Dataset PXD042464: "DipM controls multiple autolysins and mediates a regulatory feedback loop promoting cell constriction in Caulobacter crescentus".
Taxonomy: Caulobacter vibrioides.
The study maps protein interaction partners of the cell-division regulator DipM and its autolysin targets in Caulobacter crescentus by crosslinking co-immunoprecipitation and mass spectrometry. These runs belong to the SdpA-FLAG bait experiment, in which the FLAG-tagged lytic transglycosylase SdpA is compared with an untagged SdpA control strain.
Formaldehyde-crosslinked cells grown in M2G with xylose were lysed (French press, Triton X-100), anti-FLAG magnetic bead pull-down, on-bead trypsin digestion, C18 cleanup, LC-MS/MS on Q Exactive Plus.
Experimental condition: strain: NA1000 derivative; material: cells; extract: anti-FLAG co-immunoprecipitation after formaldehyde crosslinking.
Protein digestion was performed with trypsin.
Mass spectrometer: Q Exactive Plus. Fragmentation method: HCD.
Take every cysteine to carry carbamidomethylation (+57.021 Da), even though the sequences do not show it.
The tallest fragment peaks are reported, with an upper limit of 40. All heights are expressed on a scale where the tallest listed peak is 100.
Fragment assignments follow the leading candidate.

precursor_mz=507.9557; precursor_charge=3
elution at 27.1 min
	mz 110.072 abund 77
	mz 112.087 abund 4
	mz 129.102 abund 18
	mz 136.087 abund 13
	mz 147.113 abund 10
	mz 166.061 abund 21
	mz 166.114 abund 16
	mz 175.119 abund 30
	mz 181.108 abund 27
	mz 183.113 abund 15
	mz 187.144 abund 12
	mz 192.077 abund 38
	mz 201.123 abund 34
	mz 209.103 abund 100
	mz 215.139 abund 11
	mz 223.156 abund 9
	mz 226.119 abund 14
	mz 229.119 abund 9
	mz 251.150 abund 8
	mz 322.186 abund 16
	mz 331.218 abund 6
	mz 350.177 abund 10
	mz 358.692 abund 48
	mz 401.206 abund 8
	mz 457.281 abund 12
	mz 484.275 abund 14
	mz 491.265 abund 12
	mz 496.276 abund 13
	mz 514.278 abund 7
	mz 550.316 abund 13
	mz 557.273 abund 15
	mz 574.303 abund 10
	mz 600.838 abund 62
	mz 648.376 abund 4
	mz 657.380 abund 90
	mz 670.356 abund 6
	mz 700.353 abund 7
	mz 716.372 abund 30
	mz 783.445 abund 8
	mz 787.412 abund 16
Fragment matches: 175.119 [y_1], 331.218 [y_2], 166.114 [y_2^2+], 574.303 [y_5], 457.281 [y_8^2+], 550.316 [y_10^2+], 600.838 [y_11^2+], 657.380 [y_12^2+], 484.275 [y_13^3+], 209.103 [b_2], 322.186 [b_3], 557.273 [y_5-17], 670.356 [y_6-17], 783.445 [y_7-17], 648.376 [y_12-18^2+], 181.108 [a_2], 187.144 [internal-LT-28], 215.139 [internal-LT], 223.156 [internal-HL-28], 251.150 [internal-HL], 401.206 [internal-LTGE], 110.072 [H immonium], 112.087 [R-17 immonium]
Proposed peptide: AHLTGELLIGGERR
Conf.: very strong
Calculated monoisotopic mass: 1520.8423 Da | Error: +1.9 ppm | Explained intensity: 64% | Cleavages seen: 8 of 13 | Observed mass: 1520.845 Da